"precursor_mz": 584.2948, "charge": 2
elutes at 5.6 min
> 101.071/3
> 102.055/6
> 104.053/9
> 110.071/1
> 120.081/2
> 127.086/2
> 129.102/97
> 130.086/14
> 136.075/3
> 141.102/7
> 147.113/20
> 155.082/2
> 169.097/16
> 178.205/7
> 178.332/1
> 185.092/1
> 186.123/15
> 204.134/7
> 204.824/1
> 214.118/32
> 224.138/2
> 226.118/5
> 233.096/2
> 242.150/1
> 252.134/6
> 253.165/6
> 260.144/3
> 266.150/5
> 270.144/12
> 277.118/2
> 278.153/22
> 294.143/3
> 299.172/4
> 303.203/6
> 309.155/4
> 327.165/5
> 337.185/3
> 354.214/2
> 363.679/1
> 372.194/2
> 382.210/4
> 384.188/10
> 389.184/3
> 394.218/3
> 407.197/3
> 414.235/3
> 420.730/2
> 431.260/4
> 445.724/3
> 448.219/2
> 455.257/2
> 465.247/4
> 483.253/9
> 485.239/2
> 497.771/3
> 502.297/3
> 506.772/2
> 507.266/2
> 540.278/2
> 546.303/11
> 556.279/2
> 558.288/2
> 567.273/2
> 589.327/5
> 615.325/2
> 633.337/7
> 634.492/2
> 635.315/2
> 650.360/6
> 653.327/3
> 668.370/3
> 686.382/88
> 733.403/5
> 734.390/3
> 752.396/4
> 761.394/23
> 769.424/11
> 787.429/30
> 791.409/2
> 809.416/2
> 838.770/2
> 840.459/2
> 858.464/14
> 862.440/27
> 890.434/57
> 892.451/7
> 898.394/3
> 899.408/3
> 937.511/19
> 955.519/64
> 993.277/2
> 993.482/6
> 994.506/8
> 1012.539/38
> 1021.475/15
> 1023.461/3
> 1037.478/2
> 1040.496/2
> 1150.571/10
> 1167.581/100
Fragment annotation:
- p+, 1167.581
- y1-H2O+, 129.102
- b7+, 890.434
- a7+, 862.440
- b6+, 761.394
- y2+, 278.153
- y1+, 147.113
- b8+, 1021.475
- y1-NH3+, 130.086
- b4+, 546.303
- Imm-M, 104.053
- b5+, 633.337
- b2-NH3+, 253.165
- Imm-E, 102.055
- a8+, 993.482
- a6+, 733.403
- y2-H2O+, 260.144
- y3+, 407.197
- b7++, 445.724
- y3-H2O+, 389.184
- y7+, 898.394
- Imm-Q, 101.071
- b6-H2O++, 372.194
- b5-H2O+, 615.325
- y8-NH3+, 1037.478
- Imm-F, 120.081
Top candidate: LRFESQEMK
Confidence: 99%
Mods: none
Molecular formula: C50H82N14O16S
Monoisotopic mass: 1166.5754 Da
Explained intensity: 45%
Backbone bonds with an ion: 6 of 8

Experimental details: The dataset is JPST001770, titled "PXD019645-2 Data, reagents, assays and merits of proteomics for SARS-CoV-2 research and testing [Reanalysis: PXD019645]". The sample was digested using trypsin. The instrument was Orbitrap Fusion Lumos.